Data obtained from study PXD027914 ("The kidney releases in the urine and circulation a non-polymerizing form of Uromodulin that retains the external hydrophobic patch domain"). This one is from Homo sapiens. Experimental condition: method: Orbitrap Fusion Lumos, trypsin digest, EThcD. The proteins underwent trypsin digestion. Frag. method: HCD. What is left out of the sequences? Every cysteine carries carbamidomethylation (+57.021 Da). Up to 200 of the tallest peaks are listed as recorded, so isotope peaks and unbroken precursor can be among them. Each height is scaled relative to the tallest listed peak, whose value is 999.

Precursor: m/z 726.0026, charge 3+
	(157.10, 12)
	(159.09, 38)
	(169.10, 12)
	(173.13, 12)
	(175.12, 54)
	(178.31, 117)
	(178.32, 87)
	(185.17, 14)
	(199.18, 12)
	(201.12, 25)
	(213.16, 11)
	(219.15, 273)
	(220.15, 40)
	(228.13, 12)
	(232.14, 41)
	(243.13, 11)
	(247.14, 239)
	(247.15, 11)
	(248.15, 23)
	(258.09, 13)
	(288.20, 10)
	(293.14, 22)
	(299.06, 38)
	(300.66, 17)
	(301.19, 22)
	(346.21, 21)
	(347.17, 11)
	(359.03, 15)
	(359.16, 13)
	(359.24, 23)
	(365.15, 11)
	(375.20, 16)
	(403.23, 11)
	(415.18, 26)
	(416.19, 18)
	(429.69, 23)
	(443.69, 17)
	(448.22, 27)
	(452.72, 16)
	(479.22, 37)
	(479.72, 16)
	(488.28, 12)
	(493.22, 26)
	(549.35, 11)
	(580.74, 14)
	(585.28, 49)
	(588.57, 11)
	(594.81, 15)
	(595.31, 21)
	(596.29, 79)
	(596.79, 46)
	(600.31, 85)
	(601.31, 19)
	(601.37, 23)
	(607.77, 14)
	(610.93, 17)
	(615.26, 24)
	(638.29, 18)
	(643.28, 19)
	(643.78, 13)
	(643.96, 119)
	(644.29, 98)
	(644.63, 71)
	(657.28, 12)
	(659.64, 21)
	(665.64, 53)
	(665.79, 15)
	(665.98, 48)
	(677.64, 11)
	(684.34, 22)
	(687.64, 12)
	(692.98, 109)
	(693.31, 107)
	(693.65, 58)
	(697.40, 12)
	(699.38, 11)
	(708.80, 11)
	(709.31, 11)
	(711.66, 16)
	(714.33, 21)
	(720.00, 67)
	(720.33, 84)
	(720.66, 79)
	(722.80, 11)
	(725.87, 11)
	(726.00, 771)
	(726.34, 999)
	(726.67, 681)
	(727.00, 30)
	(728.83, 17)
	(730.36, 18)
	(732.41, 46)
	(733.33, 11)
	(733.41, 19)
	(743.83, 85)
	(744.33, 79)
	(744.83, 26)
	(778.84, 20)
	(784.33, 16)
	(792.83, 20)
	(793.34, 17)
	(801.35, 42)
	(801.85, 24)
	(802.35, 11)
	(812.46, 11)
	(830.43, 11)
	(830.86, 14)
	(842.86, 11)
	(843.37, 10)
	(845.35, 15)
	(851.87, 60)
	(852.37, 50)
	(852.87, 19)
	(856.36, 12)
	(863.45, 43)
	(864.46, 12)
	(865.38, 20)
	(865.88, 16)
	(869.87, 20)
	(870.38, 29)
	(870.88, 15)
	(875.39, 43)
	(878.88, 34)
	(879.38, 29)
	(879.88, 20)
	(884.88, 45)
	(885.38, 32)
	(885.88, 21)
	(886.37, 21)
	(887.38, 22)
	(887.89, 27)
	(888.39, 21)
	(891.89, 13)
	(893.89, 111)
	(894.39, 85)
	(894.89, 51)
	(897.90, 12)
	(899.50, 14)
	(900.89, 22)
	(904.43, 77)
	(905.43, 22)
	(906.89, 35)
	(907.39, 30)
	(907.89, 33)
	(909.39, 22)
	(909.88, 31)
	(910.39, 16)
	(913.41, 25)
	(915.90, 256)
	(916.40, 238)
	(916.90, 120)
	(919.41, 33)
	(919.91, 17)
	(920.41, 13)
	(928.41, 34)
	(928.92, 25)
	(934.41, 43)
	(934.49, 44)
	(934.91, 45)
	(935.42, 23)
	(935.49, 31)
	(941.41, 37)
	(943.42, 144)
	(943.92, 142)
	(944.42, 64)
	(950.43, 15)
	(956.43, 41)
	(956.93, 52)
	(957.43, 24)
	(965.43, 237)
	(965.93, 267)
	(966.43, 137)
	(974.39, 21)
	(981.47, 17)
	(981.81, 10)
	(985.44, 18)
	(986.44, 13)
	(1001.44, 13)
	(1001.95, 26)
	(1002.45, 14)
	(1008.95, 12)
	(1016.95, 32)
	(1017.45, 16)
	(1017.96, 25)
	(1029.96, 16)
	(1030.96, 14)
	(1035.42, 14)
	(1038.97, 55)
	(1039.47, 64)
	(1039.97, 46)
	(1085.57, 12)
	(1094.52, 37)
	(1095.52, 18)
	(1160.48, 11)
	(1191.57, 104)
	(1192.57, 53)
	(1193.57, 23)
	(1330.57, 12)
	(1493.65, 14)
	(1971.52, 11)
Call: VFVGATDSAVPCAMMLELAR + a calcium ion in place of two protons (+37.947 Da) (site open) (90%)
Species: Homo sapiens
Peak annotations: 726.34 [prec^3 13C], 726.00 [prec^3], 726.67 [prec^3 13C2], 219.15 [a2], 965.93 [y18^2 13C], 915.90 [y17^2], 247.14 [b2], 916.40 [y17^2 13C], 965.43 [y18^2], 966.43 [y18^2 13C2], 916.90 [y17^2 13C2], 643.96 [y18^3], 692.98 [y19^3], 693.31 [y19^3 13C], 1191.57 [y10], 644.29 [y18^3 13C], 720.33 [prec-H2O^3 13C], 596.29 [y10^2], 720.66 [prec-H2O^3 13C2], 644.63 [y18^3 13C2], 720.00 [prec-H2O^3], 1039.47 [y19^2 13C], 851.87 [y15^2], 693.65 [y19^3 13C2], 1038.97 [y19^2], 175.12 [y1], 1192.57 [y10 13C], 956.93 [y18-H2O^2 13C], 852.37 [y15^2 13C], 732.41 [y6], 596.79 [y10^2 13C], 1039.97 [y19^2 13C2], 934.49 [y8], 863.45 [y7], 801.35 [y14^2], 956.43 [y18-H2O^2], 220.15 [a2 13C], 1094.52 [y9], 906.89 [y17-H2O^2], 878.88 [y16-NH3^2], 907.89 [y17-H2O^2 13C2], 935.49 [y8 13C], 727.00 [prec^3 13C3], 907.39 [y17-H2O^2 13C], 879.38 [y16-NH3^2 13C], 887.89 [y16^2 13C], 957.43 [y18-H2O^2 13C2], 801.85 [y14^2 13C], 359.24 [y3], 248.15 [b2 13C], 1193.57 [y10 13C2], 601.37 [y5], 887.38 [y16^2], 301.19 [y5^2], 346.21 [b3], 886.37 [b9], 888.39 [y16^2 13C2], 879.88 [y16-NH3^2 13C2], 792.83 [y14-NH3^2], 852.87 [y15^2 13C2], 733.41 [y6 13C], 985.44 [b10], 1095.52 [y9 13C], 793.34 [y14-NH3^2 13C], 610.93 [y17^3], 375.20 [internal FVGA], 1029.96 [y19-H2O^2], 258.09 [internal PC], 986.44 [b10 13C], 157.10 [internal VG], 488.28 [y4], 864.46 [y7 13C], 228.13 [internal VGA], 243.13 [internal LE], 403.23 [b4], 842.86 [y15-H2O^2], 802.35 [y14^2 13C2], 843.37 [y15-H2O^2 13C]